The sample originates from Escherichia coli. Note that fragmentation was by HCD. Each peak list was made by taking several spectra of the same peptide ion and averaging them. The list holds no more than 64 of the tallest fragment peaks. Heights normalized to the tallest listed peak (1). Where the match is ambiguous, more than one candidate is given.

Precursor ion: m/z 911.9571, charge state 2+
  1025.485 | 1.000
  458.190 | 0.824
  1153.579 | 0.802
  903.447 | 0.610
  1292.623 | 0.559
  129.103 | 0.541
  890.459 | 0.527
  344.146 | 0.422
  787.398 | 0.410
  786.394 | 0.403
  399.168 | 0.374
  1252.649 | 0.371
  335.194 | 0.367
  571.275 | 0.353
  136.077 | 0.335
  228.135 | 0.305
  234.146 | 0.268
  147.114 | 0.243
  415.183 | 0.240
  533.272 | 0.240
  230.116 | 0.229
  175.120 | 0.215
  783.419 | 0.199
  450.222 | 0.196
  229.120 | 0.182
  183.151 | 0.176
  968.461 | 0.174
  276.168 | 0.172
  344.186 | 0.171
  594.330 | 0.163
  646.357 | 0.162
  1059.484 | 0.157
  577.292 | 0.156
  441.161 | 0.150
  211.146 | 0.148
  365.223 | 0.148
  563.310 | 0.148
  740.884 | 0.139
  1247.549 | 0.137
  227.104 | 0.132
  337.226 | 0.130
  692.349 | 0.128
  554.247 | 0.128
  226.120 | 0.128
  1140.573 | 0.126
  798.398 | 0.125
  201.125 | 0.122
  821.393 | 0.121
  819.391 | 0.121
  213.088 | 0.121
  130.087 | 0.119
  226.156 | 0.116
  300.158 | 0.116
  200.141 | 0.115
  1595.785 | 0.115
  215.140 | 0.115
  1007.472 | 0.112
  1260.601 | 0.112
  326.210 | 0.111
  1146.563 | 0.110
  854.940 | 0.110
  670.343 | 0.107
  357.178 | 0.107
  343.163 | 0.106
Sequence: [+43.0058]-AIDDLVKGFEELDTSK
Chance of being right: 99%
Elemental formula: C79H127N19O30
Calculated mass: 1821.8996 Da
Intensity explained: 57%
Organism: Escherichia coli
Order not fixed by the main ion series: none
Identified fragments:
129.10  y1-H2O
130.09  y1-NH3
147.11  y1
200.14  a2
201.13  int(ID-CO)
228.14  b2
229.12  int(ID)
234.15  y2
335.19  y3
343.16  b3
344.15  int(IDD)
450.22  y4
458.19  b4
563.31  y5
571.28  b5
577.29  y10++
670.34  b6
692.35  y6
740.88  y13++
786.39  b14-H2O++
798.40  y14++
821.39  y7
854.94  y15++
903.45  precursor-NH3++
968.46  y8
1007.47  y9-H2O
1025.49  y9
1153.58  y10
1252.65  y11
1595.79  y14